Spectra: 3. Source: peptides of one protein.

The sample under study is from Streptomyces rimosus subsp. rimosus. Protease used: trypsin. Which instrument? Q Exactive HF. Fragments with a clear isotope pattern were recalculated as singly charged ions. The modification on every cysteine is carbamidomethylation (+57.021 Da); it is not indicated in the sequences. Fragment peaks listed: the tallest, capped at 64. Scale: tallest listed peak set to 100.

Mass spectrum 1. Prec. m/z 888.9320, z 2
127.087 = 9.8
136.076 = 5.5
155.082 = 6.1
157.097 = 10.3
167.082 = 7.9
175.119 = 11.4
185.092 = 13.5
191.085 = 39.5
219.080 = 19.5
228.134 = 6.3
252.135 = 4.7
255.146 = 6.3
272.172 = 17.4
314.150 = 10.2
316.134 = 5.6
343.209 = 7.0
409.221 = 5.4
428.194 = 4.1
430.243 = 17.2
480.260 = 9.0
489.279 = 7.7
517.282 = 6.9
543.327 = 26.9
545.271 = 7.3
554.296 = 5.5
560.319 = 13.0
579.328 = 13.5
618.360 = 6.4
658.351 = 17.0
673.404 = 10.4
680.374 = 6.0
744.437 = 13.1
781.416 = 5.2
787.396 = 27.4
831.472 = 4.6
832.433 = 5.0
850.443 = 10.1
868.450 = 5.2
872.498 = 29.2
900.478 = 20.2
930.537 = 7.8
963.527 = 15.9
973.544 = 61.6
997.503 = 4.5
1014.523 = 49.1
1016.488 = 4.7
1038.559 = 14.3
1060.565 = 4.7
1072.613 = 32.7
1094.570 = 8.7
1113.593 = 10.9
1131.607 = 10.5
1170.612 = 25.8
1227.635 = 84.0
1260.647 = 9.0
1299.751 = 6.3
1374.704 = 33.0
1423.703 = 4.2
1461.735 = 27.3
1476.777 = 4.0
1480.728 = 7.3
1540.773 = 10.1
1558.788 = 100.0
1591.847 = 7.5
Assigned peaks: 175.12 = y1; 272.17 = y2; 343.21 = y3; 430.24 = y4; 543.33 = y5; 658.35 = y6; 787.40 = y7; 900.48 = y8; 1014.52 = y9; 1113.59 = y10; 1170.61 = y11; 1227.64 = y12; 1374.70 = y13; 1461.74 = y14; 1558.79 = y15; 219.08 = b2; 316.13 = b3; 255.15 = y2-NH3; 997.50 = y9-NH3; 1540.77 = y15-H2O; 155.08 = b2-CH4SO; 252.14 = b3-CH4SO; 191.09 = a2; 157.10 = internal GV; 167.08 = internal PS-H2O; 185.09 = internal PS; 228.13 = internal NL; 545.27 = internal PSFGGV
ID: M[Oxidation]APSFGGVNLEDISAPR
Reliability: 99%

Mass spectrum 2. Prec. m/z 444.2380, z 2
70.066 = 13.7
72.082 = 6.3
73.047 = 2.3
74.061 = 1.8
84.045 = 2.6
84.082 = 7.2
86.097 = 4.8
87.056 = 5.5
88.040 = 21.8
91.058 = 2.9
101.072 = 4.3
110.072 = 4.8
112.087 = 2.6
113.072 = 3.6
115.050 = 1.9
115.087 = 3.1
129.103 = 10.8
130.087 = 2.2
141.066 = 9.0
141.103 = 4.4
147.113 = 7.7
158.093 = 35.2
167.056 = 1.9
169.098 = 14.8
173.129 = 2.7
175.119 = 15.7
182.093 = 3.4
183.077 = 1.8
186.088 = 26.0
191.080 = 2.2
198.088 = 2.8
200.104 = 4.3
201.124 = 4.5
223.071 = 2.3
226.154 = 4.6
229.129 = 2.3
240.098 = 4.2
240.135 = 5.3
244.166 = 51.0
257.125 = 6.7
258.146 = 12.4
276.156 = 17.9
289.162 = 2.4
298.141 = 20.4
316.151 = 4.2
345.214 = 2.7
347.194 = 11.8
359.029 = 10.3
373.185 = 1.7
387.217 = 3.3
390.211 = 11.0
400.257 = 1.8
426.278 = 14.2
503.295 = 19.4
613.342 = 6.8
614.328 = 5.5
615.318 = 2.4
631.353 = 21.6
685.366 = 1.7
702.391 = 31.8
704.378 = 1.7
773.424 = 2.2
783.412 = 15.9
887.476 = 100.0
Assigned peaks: 175.12 = y1; 289.16 = y2; 390.21 = y3; 503.30 = y4; 631.35 = y5; 702.39 = y6; 773.42 = y7; 387.22 = y7²⁺; 186.09 = b2; 257.13 = b3; 373.19 = y3-NH3; 613.34 = y5-H2O; 614.33 = y5-NH3; 685.37 = y6-NH3; 240.10 = b3-NH3; 87.06 = a1; 158.09 = a2; 229.13 = a3; 887.48 = parent; 74.06 = imm(T); 84.05 = imm(Q-NH3); 86.10 = imm(L/I); 101.07 = imm(Q); 112.09 = imm(R-NH3)
ID: NAAQLTNR
Reliability: 99%

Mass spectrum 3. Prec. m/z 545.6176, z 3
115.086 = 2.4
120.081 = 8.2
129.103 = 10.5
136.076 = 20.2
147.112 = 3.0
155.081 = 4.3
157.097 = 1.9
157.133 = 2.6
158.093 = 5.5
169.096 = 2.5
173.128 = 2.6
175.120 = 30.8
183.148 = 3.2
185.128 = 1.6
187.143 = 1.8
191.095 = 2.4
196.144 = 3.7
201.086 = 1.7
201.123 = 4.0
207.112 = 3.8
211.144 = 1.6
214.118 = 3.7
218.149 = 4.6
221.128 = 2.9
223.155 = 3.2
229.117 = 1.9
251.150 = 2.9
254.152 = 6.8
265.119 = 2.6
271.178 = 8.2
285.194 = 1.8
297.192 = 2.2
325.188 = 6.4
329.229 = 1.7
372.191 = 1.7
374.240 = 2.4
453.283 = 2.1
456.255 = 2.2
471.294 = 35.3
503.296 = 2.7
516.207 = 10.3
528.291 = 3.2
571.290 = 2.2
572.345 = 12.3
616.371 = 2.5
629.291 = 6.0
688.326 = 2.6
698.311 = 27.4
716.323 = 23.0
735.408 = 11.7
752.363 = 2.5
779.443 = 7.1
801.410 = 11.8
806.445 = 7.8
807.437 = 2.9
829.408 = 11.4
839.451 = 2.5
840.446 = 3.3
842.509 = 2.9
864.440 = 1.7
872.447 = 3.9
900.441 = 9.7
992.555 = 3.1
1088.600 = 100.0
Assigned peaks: 147.11 = y1; 218.15 = y2; 374.24 = y4; 471.29 = y5; 572.35 = y6; 735.41 = y7; 806.45 = y8; 516.21 = b4; 629.29 = b5; 716.32 = b6; 829.41 = b7; 900.44 = b8; 129.10 = y1-H2O; 201.12 = y2-NH3; 698.31 = b6-H2O; 688.33 = a6; 801.41 = a7; 872.45 = a8; 254.15 = internal PGV; 325.19 = internal PGVA; 136.08 = imm(Y)
ID: DREDLSLAYTPGVAK
Reliability: 99%

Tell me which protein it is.
NAD-dependent malic enzyme (SRIMR7_13035, A0ABY3YYS3).

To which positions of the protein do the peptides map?
DREDLSLAYTPGVAK (60-74), MAPSFGGVNLEDISAPR (155-171), NAAQLTNR (205-212).

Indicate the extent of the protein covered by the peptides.
A total of 40 of 420 residues (10%).